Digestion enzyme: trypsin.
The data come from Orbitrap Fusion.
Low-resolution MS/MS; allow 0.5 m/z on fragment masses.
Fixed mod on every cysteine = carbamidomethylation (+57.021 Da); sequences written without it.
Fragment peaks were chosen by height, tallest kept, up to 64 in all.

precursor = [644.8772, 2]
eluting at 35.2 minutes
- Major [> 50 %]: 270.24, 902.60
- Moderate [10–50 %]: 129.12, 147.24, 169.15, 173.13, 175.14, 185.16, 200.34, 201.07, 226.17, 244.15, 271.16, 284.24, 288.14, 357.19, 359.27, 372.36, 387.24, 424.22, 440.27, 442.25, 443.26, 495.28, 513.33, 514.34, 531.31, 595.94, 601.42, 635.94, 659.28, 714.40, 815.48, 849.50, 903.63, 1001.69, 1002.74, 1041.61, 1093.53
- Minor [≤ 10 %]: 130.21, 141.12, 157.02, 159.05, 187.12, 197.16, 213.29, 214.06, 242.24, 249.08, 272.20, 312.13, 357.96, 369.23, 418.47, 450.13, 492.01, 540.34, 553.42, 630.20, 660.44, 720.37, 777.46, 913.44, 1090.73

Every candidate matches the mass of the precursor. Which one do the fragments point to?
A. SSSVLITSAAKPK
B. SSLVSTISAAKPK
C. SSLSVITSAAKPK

Option B, SSLVSTISAAKPK. b and y ions matched to peaks: 8 for A, 14 for B and 10 for C.

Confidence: 0.99
Assignments: {"b3-H2O": 270.24, "y9": 902.60, "y1-H2O": 129.12, "b3": 288.14, "y6": 601.42, "y2": 244.15, "y10": 1001.69, "b2": 175.14, "y9 13C": 903.63, "y3": 372.36, "y8": 815.48, "y7": 714.40, "b4": 387.24, "y5": 514.34, "y10 13C": 1002.74, "a4": 359.27, "y1 or a2": 147.24, "y2-H2O": 226.17, "parent-H2O 2+": 635.94, "y4": 443.26, "b2-H2O": 157.02, "b4-H2O": 369.23}